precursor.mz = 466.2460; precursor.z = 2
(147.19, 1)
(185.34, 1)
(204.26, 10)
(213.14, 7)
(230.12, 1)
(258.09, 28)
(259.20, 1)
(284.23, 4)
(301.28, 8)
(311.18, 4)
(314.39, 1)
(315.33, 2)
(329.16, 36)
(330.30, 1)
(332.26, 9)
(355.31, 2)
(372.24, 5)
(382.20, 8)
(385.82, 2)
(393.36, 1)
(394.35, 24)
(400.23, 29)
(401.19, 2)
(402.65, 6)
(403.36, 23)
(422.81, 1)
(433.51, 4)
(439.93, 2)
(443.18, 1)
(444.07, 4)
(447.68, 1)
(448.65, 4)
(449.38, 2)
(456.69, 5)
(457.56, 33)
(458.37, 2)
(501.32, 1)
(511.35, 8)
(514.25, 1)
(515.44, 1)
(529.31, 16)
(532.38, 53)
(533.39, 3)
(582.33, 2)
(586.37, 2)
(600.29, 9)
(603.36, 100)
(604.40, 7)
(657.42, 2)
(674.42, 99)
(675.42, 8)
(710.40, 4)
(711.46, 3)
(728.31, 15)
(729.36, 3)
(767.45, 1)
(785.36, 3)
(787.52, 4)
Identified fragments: 204.26: y2; 332.26: y3; 403.36: y4; 532.38: y5; 603.36: y6; 674.42: y7; 787.52: y8; 394.35: y8++; 258.09: b3; 329.16: b4; 400.23: b5; 529.31: b6; 600.29: b7; 728.31: b8; 785.36: b9; 315.33: y3-NH3; 586.37: y6-NH3; 657.42: y7-NH3; 311.18: b4-H2O; 382.20: b5-H2O; 511.35: b6-H2O; 582.33: b7-H2O; 710.40: b8-H2O; 301.28: a4; 372.24: a5; 457.56: parent-H2O++; 401.19: b5 iso1; 533.39: y5 iso1; 604.40: y6 iso1; 675.42: y7 iso1; 729.36: b8 iso1
Assignment: SGLAAEAQGK
Match confidence: firm, 99%
Modified residues: none | Formula: C38H66N12O15 | Monoisotopic mass: 930.4771 Da | Mass error: +0.4 ppm | Intensity explained: 90% | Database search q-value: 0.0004 | Order taken from the database: S1-G2

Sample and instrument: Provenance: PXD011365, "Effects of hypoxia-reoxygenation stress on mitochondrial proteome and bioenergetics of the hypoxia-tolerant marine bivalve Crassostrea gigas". Sample: Magallana gigas. Sample details: material: gill mitochondria. The protease here was trypsin. Fragmented by CID. Low-resolution MS/MS; allow 0.5 m/z on fragment masses.